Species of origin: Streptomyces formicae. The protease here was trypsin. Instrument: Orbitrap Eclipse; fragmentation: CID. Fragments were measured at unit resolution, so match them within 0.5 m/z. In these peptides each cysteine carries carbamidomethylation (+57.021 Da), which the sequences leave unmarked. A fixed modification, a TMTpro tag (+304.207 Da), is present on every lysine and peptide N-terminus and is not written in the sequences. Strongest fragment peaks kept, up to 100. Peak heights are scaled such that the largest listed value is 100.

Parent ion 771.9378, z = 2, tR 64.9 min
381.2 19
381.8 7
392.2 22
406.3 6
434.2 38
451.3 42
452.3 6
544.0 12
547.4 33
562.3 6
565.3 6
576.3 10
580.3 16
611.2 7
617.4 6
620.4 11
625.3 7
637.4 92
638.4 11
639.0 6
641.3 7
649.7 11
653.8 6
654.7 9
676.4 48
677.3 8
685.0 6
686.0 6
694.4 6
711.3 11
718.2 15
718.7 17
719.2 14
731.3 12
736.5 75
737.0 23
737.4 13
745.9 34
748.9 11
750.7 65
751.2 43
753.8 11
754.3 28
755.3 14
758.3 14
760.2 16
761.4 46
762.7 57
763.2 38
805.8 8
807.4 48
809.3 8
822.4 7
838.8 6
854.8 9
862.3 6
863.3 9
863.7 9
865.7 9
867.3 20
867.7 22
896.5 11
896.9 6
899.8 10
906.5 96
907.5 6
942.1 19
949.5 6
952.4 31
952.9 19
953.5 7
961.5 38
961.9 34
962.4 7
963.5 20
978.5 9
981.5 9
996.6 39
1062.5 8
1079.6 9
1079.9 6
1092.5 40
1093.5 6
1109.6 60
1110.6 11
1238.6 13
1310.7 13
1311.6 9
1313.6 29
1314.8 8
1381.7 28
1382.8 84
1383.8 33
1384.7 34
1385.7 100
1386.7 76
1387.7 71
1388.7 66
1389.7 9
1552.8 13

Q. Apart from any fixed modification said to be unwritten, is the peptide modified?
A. None to report.

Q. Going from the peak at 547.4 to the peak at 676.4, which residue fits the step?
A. The gap is 129.0, which matches glutamate (E), residue mass 129.0.

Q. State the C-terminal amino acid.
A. Lysine, symbol K.

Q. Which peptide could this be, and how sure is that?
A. EIEMVGEK
Confidence in the match: confident
Alternatives: -

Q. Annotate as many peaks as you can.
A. 451.3 (y1 +K) | 580.3 (y2 +E) | 637.4 (y3 +G) | 736.5 (y4 +V) | 867.3 (y5 +M) | 996.6 (y6 +E) | 1109.6 (y7 +I) | 434.2 (b1 +E) | 547.4 (b2 +I) | 676.4 (b3 +E) | 807.4 (b4 +M) | 906.5 (b5 +V) | 963.5 (b6 +G) | 1092.5 (b7 +E) | 562.3 (y2-H2O) | 620.4 (y3-NH3) | 978.5 (y6-H2O) | 406.3 (a1) | 762.7 (precursor-H2O++) | 452.3 (y1 isotope) | 638.4 (y3 isotope) | 677.3 (b3 isotope) | 907.5 (b5 isotope) | 1093.5 (b7 isotope) | 1110.6 (y7 isotope)